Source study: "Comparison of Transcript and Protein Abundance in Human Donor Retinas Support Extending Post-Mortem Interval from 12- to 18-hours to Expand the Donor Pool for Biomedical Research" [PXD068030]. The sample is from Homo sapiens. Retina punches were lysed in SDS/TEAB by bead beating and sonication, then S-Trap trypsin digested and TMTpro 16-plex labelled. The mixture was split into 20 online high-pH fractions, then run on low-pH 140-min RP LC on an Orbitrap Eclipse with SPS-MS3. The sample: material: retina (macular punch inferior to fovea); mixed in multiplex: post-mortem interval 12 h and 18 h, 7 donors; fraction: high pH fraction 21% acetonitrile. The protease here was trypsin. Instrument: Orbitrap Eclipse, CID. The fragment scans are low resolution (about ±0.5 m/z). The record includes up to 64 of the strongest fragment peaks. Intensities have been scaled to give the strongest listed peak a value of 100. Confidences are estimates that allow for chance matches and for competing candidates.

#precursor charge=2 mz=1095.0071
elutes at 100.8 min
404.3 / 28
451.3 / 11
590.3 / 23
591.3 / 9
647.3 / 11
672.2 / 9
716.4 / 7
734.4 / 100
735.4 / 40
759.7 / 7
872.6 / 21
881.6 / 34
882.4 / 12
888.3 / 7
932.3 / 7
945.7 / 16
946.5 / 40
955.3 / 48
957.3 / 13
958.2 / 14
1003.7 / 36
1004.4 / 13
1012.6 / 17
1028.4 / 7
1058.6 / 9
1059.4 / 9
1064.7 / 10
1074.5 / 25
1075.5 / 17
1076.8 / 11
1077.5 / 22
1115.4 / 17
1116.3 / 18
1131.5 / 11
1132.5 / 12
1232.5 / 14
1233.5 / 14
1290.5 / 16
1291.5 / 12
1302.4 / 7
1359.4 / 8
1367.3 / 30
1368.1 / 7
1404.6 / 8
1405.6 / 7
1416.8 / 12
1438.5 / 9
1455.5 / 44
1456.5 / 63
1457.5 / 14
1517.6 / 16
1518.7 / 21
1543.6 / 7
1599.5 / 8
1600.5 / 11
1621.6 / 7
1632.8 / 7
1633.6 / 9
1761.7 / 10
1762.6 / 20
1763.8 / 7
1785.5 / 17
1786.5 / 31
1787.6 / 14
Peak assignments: y5 = 672.2; y8 = 957.3; y10 = 1115.4; y14 = 1455.5; y16 = 1599.5; y17 = 1785.5; b1 = 404.3; b2 = 590.3; b3 = 647.3; b4 = 734.4; b6 = 888.3; b7 = 945.7; b8 = 1074.5; b9 = 1131.5; b10 = 1232.5; b12 = 1404.6; b13 = 1517.6; b14 = 1632.8; b15 = 1761.7; b4-H2O = 716.4; b2 M+1 = 591.3; b4 M+1 = 735.4; b8 M+1 = 1075.5; b12 M+1 = 1405.6; b14 M+1 = 1633.6
Assignment: [TMTpro]-VWGSPGGEGTGDLDEFDF [0.99]
Mods: a TMTpro tag on the N-terminus
Chemical formula: C92[13C]7H138N20[15N]2O34
Calculated mass: 2187.9921 Da
Mass error: +3.4 ppm
Precursor neutral mass: 2188.000 Da